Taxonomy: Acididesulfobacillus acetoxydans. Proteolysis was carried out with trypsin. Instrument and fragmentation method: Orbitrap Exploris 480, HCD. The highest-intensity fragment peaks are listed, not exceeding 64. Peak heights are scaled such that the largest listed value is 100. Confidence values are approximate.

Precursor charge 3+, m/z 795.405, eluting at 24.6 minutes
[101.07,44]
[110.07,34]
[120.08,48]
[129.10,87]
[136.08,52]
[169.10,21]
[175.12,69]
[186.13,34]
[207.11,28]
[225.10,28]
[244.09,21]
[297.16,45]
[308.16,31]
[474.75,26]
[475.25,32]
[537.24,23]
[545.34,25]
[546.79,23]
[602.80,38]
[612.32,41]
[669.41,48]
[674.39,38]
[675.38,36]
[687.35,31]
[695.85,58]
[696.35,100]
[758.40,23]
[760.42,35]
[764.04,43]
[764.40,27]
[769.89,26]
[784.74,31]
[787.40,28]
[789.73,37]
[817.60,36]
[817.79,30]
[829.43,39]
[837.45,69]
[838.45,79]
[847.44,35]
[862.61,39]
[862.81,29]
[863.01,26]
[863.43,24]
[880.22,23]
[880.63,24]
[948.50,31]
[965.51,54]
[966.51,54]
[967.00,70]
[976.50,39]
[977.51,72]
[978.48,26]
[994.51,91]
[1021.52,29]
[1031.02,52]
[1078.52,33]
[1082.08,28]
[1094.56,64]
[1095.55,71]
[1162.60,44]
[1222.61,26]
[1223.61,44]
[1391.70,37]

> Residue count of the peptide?
Peptide length = 21 residues.

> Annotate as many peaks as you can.
101.07 (immonium Q), 110.07 (immonium H), 120.08 (immonium F), 136.08 (immonium Y), 175.12 (y1), 297.16 (internal PAQ), 308.16 (b3-NH3), 474.75 (y7-NH3++), 545.34 (y4), 602.80 (y9-H2O++), 674.39 (y5), 695.85 (y11++), 760.42 (b8), 789.73 (p-NH3+++), 829.43 (b9-H2O), 837.45 (y6), 847.44 (b9), 965.51 (y7), 966.51 (y7 13C), 976.50 (b10-H2O), 994.51 (b10), 1021.52 (y18-H2O++), 1094.56 (y8), 1162.60 (b12), 1222.61 (y9)

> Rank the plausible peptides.
NPLGAHGISFPAQEQYEELKR 99%